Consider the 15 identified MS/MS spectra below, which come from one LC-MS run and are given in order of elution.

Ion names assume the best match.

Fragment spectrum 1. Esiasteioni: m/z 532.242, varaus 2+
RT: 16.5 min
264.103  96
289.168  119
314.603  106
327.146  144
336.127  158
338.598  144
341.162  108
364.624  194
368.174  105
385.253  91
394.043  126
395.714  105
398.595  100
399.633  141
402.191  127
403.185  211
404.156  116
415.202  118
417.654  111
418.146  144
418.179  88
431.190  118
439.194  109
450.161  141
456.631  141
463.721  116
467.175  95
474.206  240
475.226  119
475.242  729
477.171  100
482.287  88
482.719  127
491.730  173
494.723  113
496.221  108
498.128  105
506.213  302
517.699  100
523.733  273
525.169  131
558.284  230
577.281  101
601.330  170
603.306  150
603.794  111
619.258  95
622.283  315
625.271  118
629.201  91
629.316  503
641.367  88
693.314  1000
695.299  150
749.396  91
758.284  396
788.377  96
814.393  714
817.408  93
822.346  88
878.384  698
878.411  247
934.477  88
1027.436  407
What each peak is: 475.242 is y4+; 622.283 is y5+ +M(ox); 693.314 is y6+ +A; 878.384 is y8+ +GQ; 629.316 is y6-CH4SO+; 814.393 is y8-CH4SO+; 431.190 is y8-NH3++; 758.284 is b7-NH3+; 523.733 is precursor-NH3++; 404.156 is int(GQAM(ox))
Matches: {"GQGQAM(ox)WGGR": "probable, 90%"}
Neutral mass: 1062.469 Da

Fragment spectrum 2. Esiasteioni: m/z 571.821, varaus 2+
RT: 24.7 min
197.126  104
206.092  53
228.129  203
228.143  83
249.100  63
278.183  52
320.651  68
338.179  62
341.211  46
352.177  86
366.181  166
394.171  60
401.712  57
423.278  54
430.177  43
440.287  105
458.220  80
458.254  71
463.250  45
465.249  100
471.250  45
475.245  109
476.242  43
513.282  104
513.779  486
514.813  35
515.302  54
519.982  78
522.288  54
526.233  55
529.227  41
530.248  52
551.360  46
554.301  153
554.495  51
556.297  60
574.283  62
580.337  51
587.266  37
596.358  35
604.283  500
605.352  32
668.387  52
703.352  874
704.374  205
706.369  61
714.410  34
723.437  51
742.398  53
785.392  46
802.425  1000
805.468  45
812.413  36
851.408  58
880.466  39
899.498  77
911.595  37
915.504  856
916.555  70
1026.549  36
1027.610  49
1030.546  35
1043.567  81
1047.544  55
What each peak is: 338.179 is y2+ +YR; 475.245 is y3+ +H; 604.283 is y4+ +E; 703.352 is y5+ +V; 352.177 is y5++; 802.425 is y6+ +V; 401.712 is y6++; 915.504 is y7+ +I; 458.254 is y7++; 1043.567 is y8+ +Q; 522.288 is y8++; 440.287 is b4+; 668.387 is b6+ +VE; 805.468 is b7+ +H; 458.220 is y3-NH3+; 587.266 is y4-NH3+; 785.392 is y6-NH3+; 1026.549 is y8-NH3+; 513.282 is y8-H2O++; 513.779 is y8-NH3++; 476.242 is b8-NH3++; 465.249 is int(VVEH)
Matches: {"VQIVVEHYR": "confident, 99%"}
Neutral mass: 1141.627 Da

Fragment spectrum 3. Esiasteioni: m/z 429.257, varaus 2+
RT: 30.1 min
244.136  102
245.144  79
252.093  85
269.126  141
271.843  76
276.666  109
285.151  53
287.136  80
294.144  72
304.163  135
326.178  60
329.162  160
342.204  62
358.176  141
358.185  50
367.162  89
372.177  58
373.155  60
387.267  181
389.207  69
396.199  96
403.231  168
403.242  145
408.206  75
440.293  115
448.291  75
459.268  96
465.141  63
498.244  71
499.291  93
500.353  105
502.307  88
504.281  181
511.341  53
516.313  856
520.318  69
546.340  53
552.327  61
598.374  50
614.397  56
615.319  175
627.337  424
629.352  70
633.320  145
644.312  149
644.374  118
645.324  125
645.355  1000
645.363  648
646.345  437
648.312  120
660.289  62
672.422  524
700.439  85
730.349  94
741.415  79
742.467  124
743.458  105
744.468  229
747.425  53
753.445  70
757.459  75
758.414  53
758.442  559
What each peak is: 304.163 is y2+ +ER; 403.231 is y3+ +V; 516.313 is y4+ +L; 645.355 is y5+ +E; 758.442 is y6+ +L; 342.204 is b3+ +VLE; 287.136 is y2-NH3+; 499.291 is y4-NH3+; 741.415 is y6-NH3+
Matches: {"VLELVER": "confident, 99%"}
Neutral mass: 856.499 Da

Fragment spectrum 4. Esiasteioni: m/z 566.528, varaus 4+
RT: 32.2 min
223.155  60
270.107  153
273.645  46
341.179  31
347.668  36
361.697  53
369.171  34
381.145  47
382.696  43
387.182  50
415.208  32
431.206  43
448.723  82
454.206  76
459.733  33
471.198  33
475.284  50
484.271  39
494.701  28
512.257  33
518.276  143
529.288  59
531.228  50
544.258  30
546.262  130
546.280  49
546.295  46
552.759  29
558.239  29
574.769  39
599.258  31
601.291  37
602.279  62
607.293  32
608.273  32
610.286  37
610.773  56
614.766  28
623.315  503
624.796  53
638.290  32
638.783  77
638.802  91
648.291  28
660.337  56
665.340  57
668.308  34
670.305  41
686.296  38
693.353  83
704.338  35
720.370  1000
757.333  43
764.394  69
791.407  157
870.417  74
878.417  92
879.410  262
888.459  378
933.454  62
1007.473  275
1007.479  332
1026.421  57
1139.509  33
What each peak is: 623.315 is y5+; 720.370 is y6+ +P; 791.407 is y7+ +A; 888.459 is y8+ +P; 546.280 is b5+; 273.645 is b5++; 693.353 is b6+ +F; 764.394 is b7+ +A; 382.696 is b7++; 879.410 is b8+ +D; 1007.473 is b9+ +Q; 552.759 is b10++ +P; 610.286 is b11++ +D; 638.783 is b12++ +G; 431.206 is b8-H2O++; 544.258 is b10-NH3++; 223.155 is a2+; 270.107 is int(PDG); 471.198 is int(HFAD)
Matches: {"HLASHFADQPDGVPAPGLYDR": "confident, 99%"}
Neutral mass: 2262.083 Da

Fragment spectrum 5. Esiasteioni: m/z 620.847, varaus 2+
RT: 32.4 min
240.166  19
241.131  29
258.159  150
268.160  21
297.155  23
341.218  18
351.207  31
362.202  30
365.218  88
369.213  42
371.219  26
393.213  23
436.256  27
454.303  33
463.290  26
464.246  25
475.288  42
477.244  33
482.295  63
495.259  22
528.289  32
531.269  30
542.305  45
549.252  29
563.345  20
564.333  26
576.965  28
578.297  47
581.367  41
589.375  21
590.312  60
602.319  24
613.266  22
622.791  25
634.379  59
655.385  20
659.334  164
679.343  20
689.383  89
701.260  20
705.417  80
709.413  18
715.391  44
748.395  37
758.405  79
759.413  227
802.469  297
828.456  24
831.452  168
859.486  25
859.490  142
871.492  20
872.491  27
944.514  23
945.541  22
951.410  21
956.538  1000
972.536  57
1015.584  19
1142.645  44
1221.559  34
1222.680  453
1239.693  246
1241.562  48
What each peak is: 362.202 is y4+; 475.288 is y5+ +L; 590.312 is y6+ +D; 689.383 is y7+ +V; 831.452 is y9+ +AA; 1015.584 is y11+ +AI; 297.155 is b3+ +QPA; 393.213 is b4-NH3+; 464.246 is b5-NH3+; 748.395 is b8-H2O+
Matches: {"QPAIAAVDLGASK": "probable, 90%"}
Neutral mass: 1239.679 Da

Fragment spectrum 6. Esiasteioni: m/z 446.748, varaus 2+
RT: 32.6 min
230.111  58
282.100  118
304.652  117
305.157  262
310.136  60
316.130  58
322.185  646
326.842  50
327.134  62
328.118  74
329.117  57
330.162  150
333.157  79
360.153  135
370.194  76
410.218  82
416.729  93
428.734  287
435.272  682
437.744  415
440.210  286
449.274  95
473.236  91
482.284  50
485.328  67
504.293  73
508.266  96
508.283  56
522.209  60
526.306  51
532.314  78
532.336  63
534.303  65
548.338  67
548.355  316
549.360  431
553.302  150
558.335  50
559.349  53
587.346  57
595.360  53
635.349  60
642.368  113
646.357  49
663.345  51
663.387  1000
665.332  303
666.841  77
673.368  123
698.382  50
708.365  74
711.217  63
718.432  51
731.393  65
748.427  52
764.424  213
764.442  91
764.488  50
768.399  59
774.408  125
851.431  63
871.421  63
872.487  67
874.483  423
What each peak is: 322.185 is y2+ +FR; 435.272 is y3+ +I; 548.355 is y4+ +L; 663.387 is y5+ +D; 764.424 is y6+ +T; 230.111 is b2+ +QT; 305.157 is y2-NH3+; 646.357 is y5-NH3+; 327.134 is b3-H2O+; 328.118 is b3-NH3+; 440.210 is b4-H2O+; 553.302 is b5-H2O+; 437.744 is precursor-H2O++; 330.162 is int(TDL)
Matches: {"QTDLIFR": "confident, 99%"}
Neutral mass: 891.481 Da

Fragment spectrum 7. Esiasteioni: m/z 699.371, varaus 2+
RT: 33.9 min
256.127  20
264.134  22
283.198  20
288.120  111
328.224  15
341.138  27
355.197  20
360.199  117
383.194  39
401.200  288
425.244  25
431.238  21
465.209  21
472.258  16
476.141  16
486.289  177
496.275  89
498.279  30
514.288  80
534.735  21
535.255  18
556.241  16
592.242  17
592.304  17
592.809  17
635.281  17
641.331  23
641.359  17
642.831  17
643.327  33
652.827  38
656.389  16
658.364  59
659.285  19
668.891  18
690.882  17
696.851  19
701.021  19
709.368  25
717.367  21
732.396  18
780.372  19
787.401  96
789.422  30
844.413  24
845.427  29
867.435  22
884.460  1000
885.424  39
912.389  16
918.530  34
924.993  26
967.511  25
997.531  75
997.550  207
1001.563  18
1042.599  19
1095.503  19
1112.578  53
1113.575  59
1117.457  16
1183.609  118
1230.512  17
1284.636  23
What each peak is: 360.199 is y3+ +GQR; 431.238 is y4+ +A; 658.364 is y6+ +NL; 787.401 is y7+ +E; 884.460 is y8+ +P; 997.550 is y9+ +L; 1112.578 is y10+ +D; 1183.609 is y11+ +A; 592.304 is y11++; 642.831 is y12++ +T; 401.200 is b4+; 514.288 is b5+ +L; 967.511 is b9+; 641.331 is y6-NH3+; 867.435 is y8-NH3+; 383.194 is b4-H2O+; 496.275 is b5-H2O+; 486.289 is a5+; 288.120 is int(TAD); 592.809 is y11++ M+1; 1113.575 is y10+ M+1
Matches: {"LTADLPENLAGQR": "confident, 99%"}
Neutral mass: 1396.727 Da

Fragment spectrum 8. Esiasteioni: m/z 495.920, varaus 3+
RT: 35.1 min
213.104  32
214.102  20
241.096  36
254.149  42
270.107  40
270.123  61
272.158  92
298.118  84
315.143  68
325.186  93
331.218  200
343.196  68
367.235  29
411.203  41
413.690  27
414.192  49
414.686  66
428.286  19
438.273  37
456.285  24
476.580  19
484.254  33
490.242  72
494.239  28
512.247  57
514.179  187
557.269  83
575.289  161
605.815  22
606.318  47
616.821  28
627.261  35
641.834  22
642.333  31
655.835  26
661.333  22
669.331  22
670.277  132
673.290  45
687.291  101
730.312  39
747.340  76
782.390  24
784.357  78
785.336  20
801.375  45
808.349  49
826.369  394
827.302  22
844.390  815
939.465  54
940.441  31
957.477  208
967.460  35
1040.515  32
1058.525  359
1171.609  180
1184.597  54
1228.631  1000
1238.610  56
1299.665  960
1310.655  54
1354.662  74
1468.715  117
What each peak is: 331.218 is y2+ +RR; 575.289 is y4+ +ED; 747.340 is y6+ +GD; 844.390 is y7+ +P; 957.477 is y8+ +L; 1058.525 is y9+ +T; 1171.609 is y10+ +L; 1228.631 is y11+ +G; 1299.665 is y12+ +A; 315.143 is b3+ +WAG; 1040.515 is b10+; 673.290 is y5-NH3+; 730.312 is y6-NH3+; 413.690 is y7-H2O++; 414.192 is y7-NH3++; 939.465 is y8-H2O+; 940.441 is y8-NH3+; 605.815 is y11-H2O++; 490.242 is precursor-NH3+++; 270.107 is int(PGD); 343.196 is int(AGLT); 514.179 is int(PGDED); 670.277 is int(PGDEDR)
Matches: {"WAGLTLPGDEDRR": "confident, 99%"}
Neutral mass: 1484.738 Da

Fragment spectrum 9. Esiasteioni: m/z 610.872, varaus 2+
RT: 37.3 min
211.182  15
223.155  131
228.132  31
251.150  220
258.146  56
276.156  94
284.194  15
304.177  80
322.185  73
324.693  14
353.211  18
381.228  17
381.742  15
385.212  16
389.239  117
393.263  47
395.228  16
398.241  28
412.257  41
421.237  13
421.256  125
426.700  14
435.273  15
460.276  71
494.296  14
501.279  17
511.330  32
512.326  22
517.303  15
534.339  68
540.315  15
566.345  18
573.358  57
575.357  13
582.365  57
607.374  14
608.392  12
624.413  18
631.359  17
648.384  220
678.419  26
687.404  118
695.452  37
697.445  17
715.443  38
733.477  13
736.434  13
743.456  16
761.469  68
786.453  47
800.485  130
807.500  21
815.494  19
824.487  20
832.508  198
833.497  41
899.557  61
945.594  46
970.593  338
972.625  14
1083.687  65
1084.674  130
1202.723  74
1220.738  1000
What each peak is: 276.156 is y2+ +EK; 389.239 is y3+ +L; 460.276 is y4+ +A; 573.358 is y5+ +L; 687.404 is y6+ +N; 800.485 is y7+ +L; 899.557 is y8+ +V; 970.593 is y9+ +A; 1083.687 is y10+ +L; 251.150 is b2+ +HL; 322.185 is b3+ +A; 421.256 is b4+ +V; 534.339 is b5+ +L; 648.384 is b6+ +N; 324.693 is b6++; 761.469 is b7+ +L; 832.508 is b8+ +A; 945.594 is b9+ +L; 258.146 is y2-H2O+; 304.177 is b3-H2O+; 631.359 is b6-NH3+; 743.456 is b7-H2O+; 223.155 is a2+; 393.263 is a4+; 1220.738 is precursor+; 228.132 is int(LN); 284.194 is int(LAV); 398.241 is int(AVLN); 412.257 is int(LNLA)
Matches: {"HLAVLNLALEK": "confident, 99%"}
Neutral mass: 1219.729 Da

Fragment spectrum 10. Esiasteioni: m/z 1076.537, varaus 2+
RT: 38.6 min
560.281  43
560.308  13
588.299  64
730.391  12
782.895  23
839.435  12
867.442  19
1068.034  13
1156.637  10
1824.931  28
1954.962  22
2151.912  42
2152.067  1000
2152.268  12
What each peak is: 560.281 is y6+; 730.391 is y8+ +AV; 867.442 is y9+ +H; 782.895 is y16++; 839.435 is y17++ +L; 1824.931 is y18+ +F; 588.299 is b5+; 560.308 is a5+; 1068.034 is precursor-NH3++; 2152.067 is precursor+
Matches: {"TPEFLPLSDDAVHAVSGPSGR": "probable, 90%"}
Neutral mass: 2151.059 Da

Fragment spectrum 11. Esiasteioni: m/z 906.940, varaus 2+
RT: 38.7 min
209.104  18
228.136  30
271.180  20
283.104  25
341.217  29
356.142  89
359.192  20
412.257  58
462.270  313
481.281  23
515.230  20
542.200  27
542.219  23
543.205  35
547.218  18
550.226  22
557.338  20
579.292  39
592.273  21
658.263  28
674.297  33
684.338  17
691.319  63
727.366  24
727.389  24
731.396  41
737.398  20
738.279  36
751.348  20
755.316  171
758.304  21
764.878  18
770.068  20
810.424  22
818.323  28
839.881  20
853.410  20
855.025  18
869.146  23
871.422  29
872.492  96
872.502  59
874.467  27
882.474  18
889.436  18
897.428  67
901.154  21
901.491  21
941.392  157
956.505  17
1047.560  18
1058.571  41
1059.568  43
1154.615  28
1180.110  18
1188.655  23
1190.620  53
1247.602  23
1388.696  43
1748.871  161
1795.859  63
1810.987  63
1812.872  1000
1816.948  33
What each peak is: 462.270 is y4+; 872.492 is y8+; 1058.571 is y9+ +W; 871.422 is y15++; 209.104 is b2+ +AH; 356.142 is b3+ +M(ox); 542.200 is b5+ +AD; 755.316 is b7+ +NV; 941.392 is b8+ +W; 691.319 is b7-CH4SO+; 738.279 is b7-NH3+; 751.348 is b14-H2O++; 1812.872 is precursor+; 515.230 is int(DNVW); 1059.568 is y9+ M+1
Matches: {"AHM(ox)ADNVWPAEIPAFK": "probable, 90%"}
Neutral mass: 1811.865 Da
Probable second peptide in the scan: NIIANPNC(cam)STAQLVVALKPLHDEAK, charge 3, m/z 906.15; its peaks: 228.136 is b2+; 341.217 is b3+; 412.257 is b4+; 737.398 is b7+; 897.428 is b8+

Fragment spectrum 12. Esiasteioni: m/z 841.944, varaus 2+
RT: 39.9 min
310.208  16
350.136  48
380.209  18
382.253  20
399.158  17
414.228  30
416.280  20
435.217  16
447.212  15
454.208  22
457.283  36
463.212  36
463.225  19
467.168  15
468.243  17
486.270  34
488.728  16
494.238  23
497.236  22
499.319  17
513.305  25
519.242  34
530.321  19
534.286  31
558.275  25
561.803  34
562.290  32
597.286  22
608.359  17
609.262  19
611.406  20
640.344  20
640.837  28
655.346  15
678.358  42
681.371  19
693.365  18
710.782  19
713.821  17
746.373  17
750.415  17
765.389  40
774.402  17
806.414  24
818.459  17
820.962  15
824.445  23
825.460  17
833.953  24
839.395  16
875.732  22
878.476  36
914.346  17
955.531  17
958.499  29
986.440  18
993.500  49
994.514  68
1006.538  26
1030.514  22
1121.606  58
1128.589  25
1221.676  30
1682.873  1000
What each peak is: 494.238 is y4+; 678.358 is y6+ +LA; 765.389 is y7+ +S; 878.476 is y8+ +I; 993.500 is y9+ +D; 1121.606 is y10+ +K; 806.414 is y14++; 350.136 is b3+ +ADY; 463.225 is b4+ +I; 562.290 is b5+ +V; 746.373 is b14-NH3++; 1682.873 is precursor+
Matches: {"ADYIVKDISLADFGR": "confident, 99%"}
Neutral mass: 1681.873 Da

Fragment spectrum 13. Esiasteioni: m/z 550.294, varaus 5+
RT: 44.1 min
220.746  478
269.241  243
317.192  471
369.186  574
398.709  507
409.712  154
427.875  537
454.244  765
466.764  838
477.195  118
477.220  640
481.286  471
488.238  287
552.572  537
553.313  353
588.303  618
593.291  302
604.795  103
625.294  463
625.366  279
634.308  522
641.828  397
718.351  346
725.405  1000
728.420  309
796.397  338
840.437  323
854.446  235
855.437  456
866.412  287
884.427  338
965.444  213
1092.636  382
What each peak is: 317.192 is y3+ +AAR; 454.244 is y4+ +H; 553.313 is y5+ +V; 725.405 is y7+ +TA; 854.446 is y8+ +E; 588.303 is b6+; 796.397 is b8+ +AH; 398.709 is b8++; 427.875 is b12+++; 840.437 is b16++; 718.351 is b14-H2O++
Matches: {"KVTGSDAHDRVDATIITLETAVHAAR": "probable, 90%"}
Neutral mass: 2746.434 Da

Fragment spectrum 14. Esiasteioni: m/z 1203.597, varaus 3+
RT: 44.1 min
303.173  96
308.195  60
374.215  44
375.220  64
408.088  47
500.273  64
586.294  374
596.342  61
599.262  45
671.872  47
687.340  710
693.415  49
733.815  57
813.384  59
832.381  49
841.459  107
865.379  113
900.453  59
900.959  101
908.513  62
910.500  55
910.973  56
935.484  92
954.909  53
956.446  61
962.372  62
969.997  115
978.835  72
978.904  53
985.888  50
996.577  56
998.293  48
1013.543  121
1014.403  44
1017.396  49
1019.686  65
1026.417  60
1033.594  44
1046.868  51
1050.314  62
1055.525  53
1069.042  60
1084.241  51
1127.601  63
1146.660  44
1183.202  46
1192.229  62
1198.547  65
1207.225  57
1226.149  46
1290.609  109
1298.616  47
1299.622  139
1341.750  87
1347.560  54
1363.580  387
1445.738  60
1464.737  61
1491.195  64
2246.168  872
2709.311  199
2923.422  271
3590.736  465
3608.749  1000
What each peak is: 303.173 is y2+ +QR; 374.215 is y3+ +A; 586.294 is y5+ +PD; 687.340 is y6+ +T; 900.453 is y8+ +NV; 1013.543 is y9+ +I; 841.459 is y16++; 969.997 is y19++ +AEG; 2246.168 is y22+ +PPL; 1014.403 is b9+; 1363.580 is b12+ +FTT; 1198.547 is b23++; 1298.616 is b25++ +SL; 2709.311 is b26+ +I; 3608.749 is precursor+; 308.195 is int(PPL)
Matches: {"HDM(ox)NAIGC(cam)VFTTPPLAEGPATAQSLINVTPDAQR": "probable, 90%"}
Neutral mass: 3607.769 Da

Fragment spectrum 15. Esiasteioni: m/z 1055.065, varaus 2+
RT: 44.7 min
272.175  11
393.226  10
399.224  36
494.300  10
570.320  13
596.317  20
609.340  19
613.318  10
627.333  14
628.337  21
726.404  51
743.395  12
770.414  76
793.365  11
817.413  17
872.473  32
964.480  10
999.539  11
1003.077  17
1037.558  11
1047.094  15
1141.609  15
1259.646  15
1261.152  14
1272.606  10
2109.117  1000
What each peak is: 272.175 is y2+ +PR; 770.414 is y7+; 999.539 is y9+ +QT; 1141.609 is y11+ +AA; 399.224 is b4+; 627.333 is b6+ +LD; 726.404 is b7+ +V; 494.300 is b5-H2O+; 2109.117 is precursor+
Matches: {"DGLILDVIEAAQTPSDAKPR": "probable, 90%"}
Neutral mass: 2108.115 Da

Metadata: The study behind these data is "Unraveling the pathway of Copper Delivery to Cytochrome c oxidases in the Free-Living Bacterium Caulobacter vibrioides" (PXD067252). The sample was prepared from Caulobacter vibrioides NA1000. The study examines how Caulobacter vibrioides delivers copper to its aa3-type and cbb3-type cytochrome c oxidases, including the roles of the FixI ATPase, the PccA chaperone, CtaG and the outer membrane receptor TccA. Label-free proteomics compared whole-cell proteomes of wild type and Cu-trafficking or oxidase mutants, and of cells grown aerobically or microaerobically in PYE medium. Sample conditions: strain: NA1000; material: whole cells. Digestion enzyme: trypsin. Spectra from timsTOF Pro.